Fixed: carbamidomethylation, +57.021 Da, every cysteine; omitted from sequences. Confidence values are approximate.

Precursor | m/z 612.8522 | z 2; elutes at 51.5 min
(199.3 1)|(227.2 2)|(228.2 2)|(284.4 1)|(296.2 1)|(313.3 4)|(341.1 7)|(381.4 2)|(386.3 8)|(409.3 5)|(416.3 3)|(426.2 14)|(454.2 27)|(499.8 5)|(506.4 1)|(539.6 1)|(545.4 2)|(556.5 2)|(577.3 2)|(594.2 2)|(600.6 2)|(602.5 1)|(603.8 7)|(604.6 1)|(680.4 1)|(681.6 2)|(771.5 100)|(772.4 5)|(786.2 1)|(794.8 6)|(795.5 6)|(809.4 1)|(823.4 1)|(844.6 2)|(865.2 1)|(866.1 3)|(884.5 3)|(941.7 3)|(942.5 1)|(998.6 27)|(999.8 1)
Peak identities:
m/z 771.5: y_7
m/z 998.6: y_10
m/z 454.2: b_5
m/z 426.2: a_5
m/z 386.3: y_7^2
m/z 603.8: prec-H2O^2
m/z 772.4: y_7 isotope
m/z 499.8: y_10^2
m/z 313.3: a_4
m/z 416.3: y_4
m/z 884.5: y_8
m/z 941.7: y_9
m/z 227.2: b_2
m/z 556.5: y_11^2
m/z 942.5: y_9 isotope
Candidates, best first:
1. LLGGLPEEGLAR 99%
Chemical formula: C54H93N15O17
Mass error: +2.0 ppm
Share of listed intensity explained: 78%
Cleavages seen: 6 of 11
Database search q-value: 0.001
Measured neutral mass: 1223.690 Da
Cleavage: one end was not made by the enzyme
Residues the ladder does not order: P6-E8, G9-R12

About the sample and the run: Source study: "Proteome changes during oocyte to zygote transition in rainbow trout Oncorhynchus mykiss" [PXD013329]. This one is from Oncorhynchus mykiss. Recorded for this sample: material: egg; extract: 1% SDS lysate, in-gel trypsin digest. The proteins underwent trypsin digestion. The spectra come from LTQ Orbitrap Elite, and fragmentation was by CID. Fragment tolerance: 0.5 m/z.